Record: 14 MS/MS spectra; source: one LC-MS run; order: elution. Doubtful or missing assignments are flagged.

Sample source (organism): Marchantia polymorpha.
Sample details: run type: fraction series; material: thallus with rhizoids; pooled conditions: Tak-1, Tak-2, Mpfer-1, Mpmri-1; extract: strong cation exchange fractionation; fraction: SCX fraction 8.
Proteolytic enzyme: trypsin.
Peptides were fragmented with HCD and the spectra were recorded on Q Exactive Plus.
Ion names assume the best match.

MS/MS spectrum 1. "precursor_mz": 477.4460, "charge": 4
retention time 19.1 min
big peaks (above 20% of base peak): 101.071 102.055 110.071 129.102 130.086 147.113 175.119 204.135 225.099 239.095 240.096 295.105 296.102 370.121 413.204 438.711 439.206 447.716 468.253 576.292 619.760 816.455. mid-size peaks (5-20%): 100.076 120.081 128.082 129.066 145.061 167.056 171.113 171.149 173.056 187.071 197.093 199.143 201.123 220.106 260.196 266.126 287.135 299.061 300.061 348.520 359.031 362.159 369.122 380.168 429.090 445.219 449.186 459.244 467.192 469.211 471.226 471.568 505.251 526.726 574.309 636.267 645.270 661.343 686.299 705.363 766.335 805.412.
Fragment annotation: 175.119 -> y1 +R | 574.309 -> y4 +HYV | 661.343 -> y5 +S | 469.211 -> y7²⁺ +M(ox)E | 526.726 -> y8²⁺ +D | 619.760 -> y10²⁺ +GE | 266.126 -> b2 +HQ | 380.168 -> b3 +N | 467.192 -> b4 +S | 362.159 -> b3-H2O | 449.186 -> b4-H2O | 225.099 -> b4-H2O²⁺ | 439.206 -> a4 | 101.071 -> imm Q | 102.055 -> imm E | 110.071 -> imm H
Top candidate: HQNSSN(deam)GEDM(ox)ESHYVR - high, 90%
Formula: C75H111N25O32S; Monoisotopic mass: 1905.7548 Da

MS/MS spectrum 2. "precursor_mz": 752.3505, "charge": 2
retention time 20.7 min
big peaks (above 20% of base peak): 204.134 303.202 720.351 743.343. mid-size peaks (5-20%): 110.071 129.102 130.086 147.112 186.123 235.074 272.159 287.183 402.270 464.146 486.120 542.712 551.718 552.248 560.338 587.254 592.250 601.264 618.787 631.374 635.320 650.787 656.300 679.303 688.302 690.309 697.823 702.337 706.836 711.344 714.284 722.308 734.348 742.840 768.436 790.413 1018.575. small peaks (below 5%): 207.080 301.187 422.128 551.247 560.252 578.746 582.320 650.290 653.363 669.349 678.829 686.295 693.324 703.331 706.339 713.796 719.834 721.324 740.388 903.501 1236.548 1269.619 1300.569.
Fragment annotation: 147.112 -> y1 +K | 204.134 -> y2 +G | 303.202 -> y3 +V | 402.270 -> y4 +V | 560.338 -> y6 +GT | 631.374 -> y7 +A | 768.436 -> y8 +H | 1018.575 -> y10 +HI | 1269.619 -> y13 +GGD(na) | 635.320 -> y13²⁺ | 678.829 -> y14²⁺ +S | 235.074 -> b2 +M(ox)S | 486.120 -> b5 +GGD(na) | 551.718 -> b11²⁺ | 1300.569 -> b13 +VV | 650.787 -> b13²⁺ | 679.303 -> b14²⁺ +G | 129.102 -> y1-H2O | 130.086 -> y1-NH3 | 186.123 -> y2-H2O | 422.128 -> b5-CH4SO | 542.712 -> b11-H2O²⁺ | 592.250 -> b12-H2O²⁺ | 207.080 -> a2 | 720.351 -> precursor-CH4SO²⁺ | 743.343 -> precursor-H2O²⁺ | 110.071 -> imm H
Top candidate: M(ox)SGGDHIHAGTVVGK + a sodium ion in place of a proton (+21.982 Da) (site open) - high, 90%
Source protein: Ribulose bisphosphate carboxylase large chain (rbcL, P06292); Organism: Marchantia polymorpha

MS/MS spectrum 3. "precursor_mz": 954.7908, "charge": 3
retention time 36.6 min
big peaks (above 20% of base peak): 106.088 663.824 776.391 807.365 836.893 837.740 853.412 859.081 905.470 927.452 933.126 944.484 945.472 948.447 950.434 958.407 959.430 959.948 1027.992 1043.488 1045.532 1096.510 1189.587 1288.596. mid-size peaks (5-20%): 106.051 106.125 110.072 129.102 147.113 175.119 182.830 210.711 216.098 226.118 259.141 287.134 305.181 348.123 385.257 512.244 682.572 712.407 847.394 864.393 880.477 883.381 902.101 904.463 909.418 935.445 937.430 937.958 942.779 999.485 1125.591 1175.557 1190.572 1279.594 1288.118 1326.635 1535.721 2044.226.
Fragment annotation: 147.113 -> y1 +K | 305.181 -> y3 +SA | 776.391 -> y8 | 944.484 -> y10 +PA | 1045.532 -> y11 +T | 1189.587 -> y13 +GS | 1326.635 -> y14 +H | 663.824 -> y14²⁺ | 935.445 -> y21²⁺ | 999.485 -> y23²⁺ +GA | 1027.992 -> y24²⁺ +G | 1096.510 -> y25²⁺ +H | 1175.557 -> y27²⁺ +GT | 1288.118 -> y29²⁺ +PQ | 216.098 -> b3 +GTG | 287.134 -> b4 +A | 512.244 -> b6 +PQ | 807.365 -> b9 +GTH | 864.393 -> b10 +G | 1535.721 -> b19 | 836.893 -> b20²⁺ +H | 959.430 -> b23²⁺ +GST | 1043.488 -> b25²⁺ +PA | 129.102 -> y1-H2O | 927.452 -> y10-NH3 | 1125.591 -> y13-CH4SO | 1279.594 -> y29-NH3²⁺ | 950.434 -> b23-H2O²⁺ | 259.141 -> a4 | 933.126 -> precursor-CH4SO³⁺ | 948.447 -> precursor-H2O³⁺ | 226.118 -> int(PQ) | 110.072 -> imm H
Top candidate: GTGAPQGTHGGAGTAGVSAHGSTPAPM(ox)GGISAK at M+1 - high, 85%
Formula: C117H189N39O43S; Monoisotopic mass: 2860.3522 Da

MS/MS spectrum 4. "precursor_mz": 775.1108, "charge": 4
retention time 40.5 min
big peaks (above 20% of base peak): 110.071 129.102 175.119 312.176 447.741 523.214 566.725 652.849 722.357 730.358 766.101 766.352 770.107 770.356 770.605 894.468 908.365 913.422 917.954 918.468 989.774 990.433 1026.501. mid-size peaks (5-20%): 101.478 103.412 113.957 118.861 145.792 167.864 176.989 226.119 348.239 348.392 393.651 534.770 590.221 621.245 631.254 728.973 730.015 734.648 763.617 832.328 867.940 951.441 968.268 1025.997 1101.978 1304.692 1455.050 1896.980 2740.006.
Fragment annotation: 175.119 -> y1 +R | 312.176 -> y2 +H | 894.468 -> y7 | 447.741 -> y7²⁺ | 1304.692 -> y11 | 652.849 -> y11²⁺ | 917.954 -> y16²⁺ | 1025.997 -> y18²⁺ +SE | 730.015 -> y19³⁺ +H | 951.441 -> y25³⁺ | 989.774 -> y26³⁺ +D | 621.245 -> b5 | 908.365 -> b8 +SAE | 523.214 -> b9²⁺ +H | 566.725 -> b10²⁺ +S | 631.254 -> b11²⁺ +E | 832.328 -> b15²⁺ | 734.648 -> b20³⁺ | 226.119 -> b2-H2O | 770.107 -> precursor-H2O⁴⁺ | 770.356 -> precursor-NH3⁴⁺ | 110.071 -> imm H | 770.605 -> precursor-NH3⁴⁺+i | 1026.501 -> y18²⁺+i
Top candidate: KDDFDSAEHSETGDEKPALEPVKEEHR at M+2 - high, 90%
Formula: C130H199N37O51; Monoisotopic mass: 3094.4116 Da; Source protein: Uncharacterized protein (AXG93_2265s1120, A0A176WDM4); Organism: Marchantia polymorpha

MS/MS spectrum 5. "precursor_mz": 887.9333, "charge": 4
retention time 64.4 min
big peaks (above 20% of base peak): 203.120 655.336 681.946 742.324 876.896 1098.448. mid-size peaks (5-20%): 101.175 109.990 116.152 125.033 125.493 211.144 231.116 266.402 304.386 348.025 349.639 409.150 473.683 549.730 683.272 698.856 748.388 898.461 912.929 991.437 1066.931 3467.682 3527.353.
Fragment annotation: 1098.448 -> y9 | 549.730 -> y9²⁺ | 742.324 -> y14²⁺ | 876.896 -> y17²⁺ +PTA | 991.437 -> y20²⁺ +ASA | 231.116 -> b2 +MV | 698.856 -> b12²⁺ | 748.388 -> b13²⁺ +V | 898.461 -> b17²⁺ | 203.120 -> a2 | 211.144 -> int(PI)
Top candidate: MVEKEPQKSEPIVAASAPTAAGSAVPHDDGDTWR at M+1 - low, 60%

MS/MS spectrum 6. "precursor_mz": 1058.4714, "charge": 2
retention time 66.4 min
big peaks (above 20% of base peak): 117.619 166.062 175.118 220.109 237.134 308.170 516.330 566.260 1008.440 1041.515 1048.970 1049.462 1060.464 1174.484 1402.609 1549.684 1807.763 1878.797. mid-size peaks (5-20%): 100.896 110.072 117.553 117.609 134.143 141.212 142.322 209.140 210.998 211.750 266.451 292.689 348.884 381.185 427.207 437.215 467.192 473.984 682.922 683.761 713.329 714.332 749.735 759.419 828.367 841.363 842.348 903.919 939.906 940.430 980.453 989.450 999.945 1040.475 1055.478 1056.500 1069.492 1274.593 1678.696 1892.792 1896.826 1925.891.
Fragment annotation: 175.118 -> y1 +R | 427.207 -> y3 +HD | 841.363 -> y7 | 1174.484 -> y10 +DAF | 1402.609 -> y12 +N(deam)L | 1549.684 -> y13 +F | 1678.696 -> y14 +E | 1807.763 -> y15 +E | 1878.797 -> y16 +A | 939.906 -> y16²⁺ | 1008.440 -> y17²⁺ +H | 237.134 -> b2 +VH | 308.170 -> b3 +A | 437.215 -> b4 +E | 566.260 -> b5 +E | 713.329 -> b6 +F | 828.367 -> b7 +N(deam) | 1274.593 -> b11 | 209.140 -> a2 | 1048.970 -> precursor-H2O²⁺ | 1049.462 -> precursor-NH3²⁺ | 467.192 -> int(HAEE) | 110.072 -> imm H | 714.332 -> b6+i
Top candidate: VHAEEFN(deam)LDAFNNGEHDR at M+1 - low, 60%; else VHAEEFNLDAFNN(deam)GEHDR at M+1 - very low, 25%
Source protein: Alpha-1,4 glucan phosphorylase (AXG93_4145s1050, A0A176WM91); Organism: Marchantia polymorpha

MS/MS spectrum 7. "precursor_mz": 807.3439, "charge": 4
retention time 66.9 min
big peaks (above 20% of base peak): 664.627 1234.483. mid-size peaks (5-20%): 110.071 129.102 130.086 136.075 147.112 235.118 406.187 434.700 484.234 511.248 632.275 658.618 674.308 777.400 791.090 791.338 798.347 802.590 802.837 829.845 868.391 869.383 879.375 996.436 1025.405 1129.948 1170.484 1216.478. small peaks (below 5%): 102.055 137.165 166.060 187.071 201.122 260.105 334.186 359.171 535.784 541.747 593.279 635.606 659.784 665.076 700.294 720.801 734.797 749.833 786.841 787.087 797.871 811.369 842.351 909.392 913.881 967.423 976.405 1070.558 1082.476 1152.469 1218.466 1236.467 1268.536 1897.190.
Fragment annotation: 147.112 -> y1 +K | 511.248 -> y5 | 674.308 -> y6 +Y | 811.369 -> y7 +H | 406.187 -> y7²⁺ | 868.391 -> y8 +G | 434.700 -> y8²⁺ | 484.234 -> y9²⁺ +V | 1082.476 -> y10 +D | 541.747 -> y10²⁺ | 1268.536 -> y12 +GE | 700.294 -> y13²⁺ +M | 749.833 -> y14²⁺ +V | 829.845 -> y15²⁺ +C(cam) | 879.375 -> y16²⁺ +V | 632.275 -> y17³⁺ +H | 996.436 -> y18²⁺ +P | 664.627 -> y18³⁺ | 187.071 -> b2 +EG | 1234.483 -> b10 | 734.797 -> b12²⁺ +PH | 913.881 -> b15²⁺ +VC(cam)V | 1129.948 -> b19²⁺ | 129.102 -> y1-H2O | 130.086 -> y1-NH3 | 1216.478 -> b10-H2O | 1170.484 -> b20-H2O²⁺ | 102.055 -> a1 | 791.090 -> precursor-CH4SO⁴⁺ | 802.590 -> precursor-H2O⁴⁺ | 802.837 -> precursor-NH3⁴⁺ | 235.118 -> int(PH) | 260.105 -> int(VC(cam)) | 334.186 -> int(PHV) | 359.171 -> int(VC(cam)V) | 593.279 -> int(PHVC(cam)V) | 110.071 -> imm H | 136.075 -> imm Y | 791.338 -> precursor-CH4SO⁴⁺+i
Top candidate: EGLEEEM(ox)ERDPHVC(cam)VMGEDVGHYGGSYK at M+1 - high, 95%
Formula: C134H201N37O50S3; Monoisotopic mass: 3224.3485 Da; Source protein: pyruvate dehydrogenase (acetyl-transferring) (AXG93_1112s1030, A0A176WAH0); Organism: Marchantia polymorpha

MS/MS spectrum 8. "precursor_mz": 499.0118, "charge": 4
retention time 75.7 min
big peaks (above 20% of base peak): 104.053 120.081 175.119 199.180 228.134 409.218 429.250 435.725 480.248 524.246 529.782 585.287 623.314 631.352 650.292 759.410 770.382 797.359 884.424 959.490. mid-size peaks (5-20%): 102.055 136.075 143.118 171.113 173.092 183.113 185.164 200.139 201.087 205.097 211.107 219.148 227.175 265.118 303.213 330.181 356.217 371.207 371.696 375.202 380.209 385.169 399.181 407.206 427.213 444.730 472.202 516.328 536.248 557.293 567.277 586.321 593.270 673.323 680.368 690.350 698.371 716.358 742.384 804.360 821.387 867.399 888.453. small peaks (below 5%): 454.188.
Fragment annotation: 175.119 -> y1 +R | 303.213 -> y2 +K | 516.328 -> y4 +NV | 631.352 -> y5 +D | 759.410 -> y6 +Q | 380.209 -> y6²⁺ | 888.453 -> y7 +E | 444.730 -> y7²⁺ | 959.490 -> y8 +A | 480.248 -> y8²⁺ | 529.782 -> y9²⁺ +V | 586.321 -> y10²⁺ +L | 227.175 -> b2 +LL | 356.217 -> b3 +E | 690.350 -> b6 +YGN | 821.387 -> b7 +M | 742.384 -> y6-NH3 | 371.207 -> y6-H2O²⁺ | 371.696 -> y6-NH3²⁺ | 435.725 -> y7-H2O²⁺ | 673.323 -> b6-NH3 | 804.360 -> b7-NH3 | 199.180 -> a2 | 102.055 -> imm E | 104.053 -> imm M | 136.075 -> imm Y
Top candidate: LLEYGNMLVAEQDNVKR at M+1 - very high, 99%
Formula: C86H142N24O28S; Monoisotopic mass: 1991.0146 Da

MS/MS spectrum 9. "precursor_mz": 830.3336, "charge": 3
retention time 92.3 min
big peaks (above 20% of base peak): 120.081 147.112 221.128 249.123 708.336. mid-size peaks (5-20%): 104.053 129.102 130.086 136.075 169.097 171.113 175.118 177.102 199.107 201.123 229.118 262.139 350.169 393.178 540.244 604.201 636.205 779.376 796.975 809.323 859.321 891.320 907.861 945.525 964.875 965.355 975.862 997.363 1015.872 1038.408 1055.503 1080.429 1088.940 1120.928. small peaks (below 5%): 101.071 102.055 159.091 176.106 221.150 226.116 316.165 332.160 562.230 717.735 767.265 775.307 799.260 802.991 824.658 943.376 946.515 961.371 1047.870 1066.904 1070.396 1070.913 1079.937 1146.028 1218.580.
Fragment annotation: 147.112 -> y1 +K | 262.139 -> y2 +D | 393.178 -> y3 +M | 540.244 -> y4 +F | 708.336 -> y6 +PA | 779.376 -> y7 +A | 1055.503 -> y9 +YI | 1218.580 -> y10 +Y | 1070.396 -> y17²⁺ | 1120.928 -> y18²⁺ +T | 249.123 -> b2 +TF | 350.169 -> b3 +T | 129.102 -> y1-H2O | 130.086 -> y1-NH3 | 1038.408 -> y17-CH4SO²⁺ | 1088.940 -> y18-CH4SO²⁺ | 332.160 -> b3-H2O | 221.128 -> a2 | 824.658 -> precursor-NH3³⁺ | 169.097 -> int(AP) | 316.165 -> int(PAF) | 562.230 -> int(PAFMD) | 104.053 -> imm M | 120.081 -> imm F | 136.075 -> imm Y
Top candidate: TFTFDNMM(ox)NDYYIAPAFMDK with a potassium ion in place of a proton (+37.956 Da); the site is not settled - low, 45%; else TFTFDNM(ox)MNDYYIAPAFMDK plus a potassium ion in place of a proton (+37.956 Da), site not determined - low, 45%

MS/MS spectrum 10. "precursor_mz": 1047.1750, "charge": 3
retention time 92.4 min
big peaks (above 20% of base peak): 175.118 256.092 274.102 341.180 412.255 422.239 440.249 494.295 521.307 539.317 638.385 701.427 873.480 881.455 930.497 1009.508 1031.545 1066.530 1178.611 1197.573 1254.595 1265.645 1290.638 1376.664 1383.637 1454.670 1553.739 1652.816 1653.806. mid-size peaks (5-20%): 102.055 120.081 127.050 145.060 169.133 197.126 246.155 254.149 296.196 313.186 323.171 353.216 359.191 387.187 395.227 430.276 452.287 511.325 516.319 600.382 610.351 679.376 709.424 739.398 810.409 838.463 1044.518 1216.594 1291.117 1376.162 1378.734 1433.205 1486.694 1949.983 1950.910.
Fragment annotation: 175.118 -> y1 +R | 246.155 -> y2 +A | 430.276 -> y4 +AI | 600.382 -> y6 +GI | 701.427 -> y7 +T | 873.480 -> y9 +GD | 930.497 -> y10 +G | 1031.545 -> y11 +T | 1178.611 -> y12 +F | 1265.645 -> y13 +S | 1378.734 -> y14 +I | 1652.816 -> y16 +NC(cam) | 1949.983 -> y19 +PTV | 1216.594 -> y23²⁺ | 1376.162 -> y26²⁺ +GDF | 145.060 -> b2 +GS | 274.102 -> b3 +E | 387.187 -> b4 +I | 127.050 -> b2-H2O | 256.092 -> b3-H2O | 359.191 -> a4 | 102.055 -> imm E | 120.081 -> imm F | 1376.664 -> y26²⁺+i | 1653.806 -> y16+i
Top candidate: GSEIGDFLTMHPTVNC(cam)ISFTGGDTGIAIAR at M+2 - high, 95%; else GSEIGDFLTMHPTVN(deam)C(cam)ISFTGGDTGIAIAR at M+1 - very low, 5%
Formula: C135H213N37O45S2; Monoisotopic mass: 3136.4958 Da

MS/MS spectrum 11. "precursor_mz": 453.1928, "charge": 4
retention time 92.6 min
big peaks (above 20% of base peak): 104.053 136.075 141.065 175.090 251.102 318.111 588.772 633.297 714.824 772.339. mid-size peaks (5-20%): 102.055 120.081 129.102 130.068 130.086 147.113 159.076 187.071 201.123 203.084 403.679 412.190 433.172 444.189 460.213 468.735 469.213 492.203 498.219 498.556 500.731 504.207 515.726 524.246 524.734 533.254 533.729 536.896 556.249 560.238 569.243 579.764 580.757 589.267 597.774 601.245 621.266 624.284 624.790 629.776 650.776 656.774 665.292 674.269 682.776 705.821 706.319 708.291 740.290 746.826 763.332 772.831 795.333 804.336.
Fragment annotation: none made
Top candidate: unassigned

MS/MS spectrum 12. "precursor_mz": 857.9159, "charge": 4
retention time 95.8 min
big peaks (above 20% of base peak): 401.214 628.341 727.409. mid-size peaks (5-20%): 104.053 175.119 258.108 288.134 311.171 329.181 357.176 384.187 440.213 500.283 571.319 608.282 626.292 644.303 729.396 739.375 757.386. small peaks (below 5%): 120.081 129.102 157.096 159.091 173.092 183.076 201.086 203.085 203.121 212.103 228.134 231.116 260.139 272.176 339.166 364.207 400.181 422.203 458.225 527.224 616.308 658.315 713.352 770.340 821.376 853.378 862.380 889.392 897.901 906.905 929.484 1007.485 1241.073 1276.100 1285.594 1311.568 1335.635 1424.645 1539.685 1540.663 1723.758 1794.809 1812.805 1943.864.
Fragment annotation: 175.119 -> y1 +R | 401.214 -> y3 +PE | 500.283 -> y4 +V | 571.319 -> y5 +A | 628.341 -> y6 +G | 727.409 -> y7 +V | 364.207 -> y7²⁺ | 929.484 -> y9 +AM | 1335.635 -> y24²⁺ | 201.086 -> b2 +EA | 258.108 -> b3 +G | 357.176 -> b4 +V | 458.225 -> b5 +T | 644.303 -> b6 +W | 757.386 -> b7 +I | 384.187 -> y3-NH3 | 183.076 -> b2-H2O | 339.166 -> b4-H2O | 440.213 -> b5-H2O | 626.292 -> b6-H2O | 739.375 -> b7-H2O | 1241.073 -> b22-NH3²⁺ | 1276.100 -> b23-H2O²⁺ | 173.092 -> a2 | 329.181 -> a4 | 616.308 -> a6 | 729.396 -> a7 | 129.102 -> int(GV-CO) | 157.096 -> int(GV) | 203.085 -> int(AM) | 203.121 -> int(MV-CO) | 228.134 -> int(AGV) | 231.116 -> int(MV) | 260.139 -> int(TW-CO) | 288.134 -> int(TW) | 400.181 -> int(PSNT) | 104.053 -> imm M | 120.081 -> imm F | 159.091 -> imm W
Top candidate: EAGVTWIPSNTFSYYDHVLDTTAMVGAVPER at M+2 - high, 90%
Formula: C154H228N38O49S; Monoisotopic mass: 3425.6238 Da

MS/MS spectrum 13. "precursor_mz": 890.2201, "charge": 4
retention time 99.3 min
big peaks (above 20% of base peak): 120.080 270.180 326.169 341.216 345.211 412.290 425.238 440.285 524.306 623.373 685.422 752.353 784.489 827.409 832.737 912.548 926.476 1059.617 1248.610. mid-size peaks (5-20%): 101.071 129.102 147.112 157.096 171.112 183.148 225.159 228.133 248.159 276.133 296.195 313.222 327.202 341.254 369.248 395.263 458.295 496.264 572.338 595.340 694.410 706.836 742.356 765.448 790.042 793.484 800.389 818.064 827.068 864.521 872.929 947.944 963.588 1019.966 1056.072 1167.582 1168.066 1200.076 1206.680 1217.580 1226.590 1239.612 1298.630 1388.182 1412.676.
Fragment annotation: 147.112 -> y1 +K | 248.159 -> y2 +T | 345.211 -> y3 +P | 458.295 -> y4 +I | 572.338 -> y5 +N | 685.422 -> y6 +L | 784.489 -> y7 +V | 912.548 -> y8 +Q | 1059.617 -> y9 +F | 1206.680 -> y10 +F | 1200.076 -> y22²⁺ | 1248.610 -> y23²⁺ +P | 157.096 -> b2 +VG | 270.180 -> b3 +L | 369.248 -> b4 +V | 440.285 -> b5 +A | 765.448 -> b8 +PID | 864.521 -> b9 +V | 963.588 -> b10 +V | 327.202 -> y3-H2O | 129.102 -> a2 | 341.254 -> a4 | 412.290 -> a5 | 171.112 -> int(GL) | 228.133 -> int(QV) | 276.133 -> int(FQ) | 296.195 -> int(VVP) | 326.169 -> int(PID) | 341.216 -> int(QVL) | 395.263 -> int(VVVP) | 425.238 -> int(PIDV) | 524.306 -> int(PIDVV) | 623.373 -> int(PIDVVV) | 101.071 -> imm Q | 120.080 -> imm F
Top candidate: VGLVAPIDVVVPPGNTGLDPSQTSFFQVLNIPTK with a calcium ion in place of two protons (+37.947 Da) (unlocalised) - high, 90%

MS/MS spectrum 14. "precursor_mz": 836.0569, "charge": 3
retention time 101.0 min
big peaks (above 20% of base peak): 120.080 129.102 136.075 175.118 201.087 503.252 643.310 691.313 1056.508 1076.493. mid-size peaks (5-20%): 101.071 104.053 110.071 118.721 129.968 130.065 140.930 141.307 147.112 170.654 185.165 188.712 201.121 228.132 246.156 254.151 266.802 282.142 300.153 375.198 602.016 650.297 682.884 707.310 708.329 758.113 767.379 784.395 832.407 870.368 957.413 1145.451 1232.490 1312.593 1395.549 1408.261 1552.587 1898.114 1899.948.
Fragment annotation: 175.118 -> y1 +R | 246.156 -> y2 +A | 375.198 -> y3 +E | 503.252 -> y4 +Q | 650.297 -> y5 +M(ox) | 707.310 -> y6 +G | 870.368 -> y7 +Y | 957.413 -> y8 +S | 1145.451 -> y10 +GM | 1232.490 -> y11 +S | 1395.549 -> y12 +Y | 201.087 -> b2 +EA | 300.153 -> b3 +V | 784.395 -> b7 | 643.310 -> y6-CH4SO | 282.142 -> b3-H2O | 767.379 -> b7-NH3 | 228.132 -> int(VQ) | 101.071 -> imm Q | 104.053 -> imm M | 136.075 -> imm Y
Top candidate: EAVQWGLVAGVYSGMSYGM(ox)QEAR at M+1 - very high, 99%
Formula: C109H165N29O35S2; Monoisotopic mass: 2504.1464 Da; Source protein: Uncharacterized protein (AXG93_2587s1170, A0A176WSZ5); Organism: Marchantia polymorpha